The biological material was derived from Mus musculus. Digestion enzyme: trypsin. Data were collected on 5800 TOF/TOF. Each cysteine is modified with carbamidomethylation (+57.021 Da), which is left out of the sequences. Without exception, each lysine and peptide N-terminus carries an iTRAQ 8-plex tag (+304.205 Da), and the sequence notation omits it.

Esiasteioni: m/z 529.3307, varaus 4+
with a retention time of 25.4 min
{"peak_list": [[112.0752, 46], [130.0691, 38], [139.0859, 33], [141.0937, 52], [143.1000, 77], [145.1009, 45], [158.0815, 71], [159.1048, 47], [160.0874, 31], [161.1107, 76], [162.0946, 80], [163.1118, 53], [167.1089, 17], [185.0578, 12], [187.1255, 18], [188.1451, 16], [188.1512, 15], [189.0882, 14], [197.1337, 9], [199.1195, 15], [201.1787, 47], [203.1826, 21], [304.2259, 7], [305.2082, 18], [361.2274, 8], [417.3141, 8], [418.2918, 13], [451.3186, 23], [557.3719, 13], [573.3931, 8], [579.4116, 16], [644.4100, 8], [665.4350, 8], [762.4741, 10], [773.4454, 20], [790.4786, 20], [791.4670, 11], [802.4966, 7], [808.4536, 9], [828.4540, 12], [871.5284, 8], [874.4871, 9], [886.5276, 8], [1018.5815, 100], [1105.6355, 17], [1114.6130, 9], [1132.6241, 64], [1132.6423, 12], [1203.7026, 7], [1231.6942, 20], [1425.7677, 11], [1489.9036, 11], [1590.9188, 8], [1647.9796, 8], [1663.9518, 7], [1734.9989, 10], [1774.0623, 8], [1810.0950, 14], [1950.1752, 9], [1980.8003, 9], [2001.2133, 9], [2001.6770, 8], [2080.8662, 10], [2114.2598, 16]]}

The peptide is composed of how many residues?
Peptide length = 10 residues.

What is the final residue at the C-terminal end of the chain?
It is lysine (K).

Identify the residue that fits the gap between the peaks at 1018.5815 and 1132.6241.
With a residue mass of 114.0429, asparagine (N) matches the gap of 114.0426.

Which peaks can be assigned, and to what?
* 418.2918 = b1
* 451.3186 = y1
* 557.3719 = b2-NH3
* 762.4741 = a4
* 773.4454 = b4-NH3
* 790.4786 = b4
* 886.5276 = b5-NH3
* 1018.5815 = b6
* 1114.6130 = b7-H2O
* 1132.6241 = b7
* 1203.7026 = a8
* 1231.6942 = b8

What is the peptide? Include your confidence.
LRSEIDNVKK, very high, 99%

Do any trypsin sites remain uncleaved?
Yes; the enzyme missed 2, after R2 and K9.

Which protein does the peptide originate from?
Keratin, type II cytoskeletal 5 (Krt5, Q922U2), residues 390 to 399 (not unique: other genes encoding it, 1).

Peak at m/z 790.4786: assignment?
m/z 790.4786 = b4; the first 4 residues (LRSE), charge 1+.